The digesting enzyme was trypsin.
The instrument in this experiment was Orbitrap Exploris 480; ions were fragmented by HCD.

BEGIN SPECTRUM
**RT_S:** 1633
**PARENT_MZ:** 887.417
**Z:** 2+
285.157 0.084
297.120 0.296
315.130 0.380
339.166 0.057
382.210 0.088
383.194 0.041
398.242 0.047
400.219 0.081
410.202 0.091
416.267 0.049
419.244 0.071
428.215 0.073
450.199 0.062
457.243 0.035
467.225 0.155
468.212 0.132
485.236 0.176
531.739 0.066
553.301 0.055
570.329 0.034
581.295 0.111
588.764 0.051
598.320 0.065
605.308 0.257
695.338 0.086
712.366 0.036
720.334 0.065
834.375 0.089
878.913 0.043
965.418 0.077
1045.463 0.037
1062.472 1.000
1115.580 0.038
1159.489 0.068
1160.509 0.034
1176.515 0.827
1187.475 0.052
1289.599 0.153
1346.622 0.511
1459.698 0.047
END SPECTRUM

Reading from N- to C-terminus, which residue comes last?
Arginine, symbol R.

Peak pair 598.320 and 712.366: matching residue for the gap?
The residue matching the gap of 114.046 is asparagine (N), residue mass 114.043.

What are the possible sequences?
EANLGINPMNDGEMIR
P(correct): 0.99

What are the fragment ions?
- 285.157: NLG internal
- 297.120: b3-H2O
- 315.130: b3
- 382.210: GINP internal
- 398.242: NLGI internal
- 400.219: a4
- 410.202: b4-H2O
- 419.244: y3
- 428.215: b4
- 457.243: a5
- 467.225: b5-H2O
- 468.212: b5-NH3
- 485.236: b5
- 531.739: y9²⁺
- 570.329: a6
- 581.295: b6-NH3
- 588.764: y10²⁺
- 598.320: b6
- 605.308: y5
- 695.338: b7-NH3
- 712.366: b7
- 720.334: y6
- 834.375: y7
- 965.418: y8
- 1062.472: y9
- 1159.489: y10-NH3
- 1176.515: y10
- 1289.599: y11
- 1346.622: y12
- 1459.698: y13

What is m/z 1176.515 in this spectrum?
The peak at m/z 1176.515 is assigned to y10, which represents the last 10 residues (NPMNDGEMIR), charge 1+.

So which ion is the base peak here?
That peak, m/z 1062.472, is y9: the last 9 residues (PMNDGEMIR), charge 1+.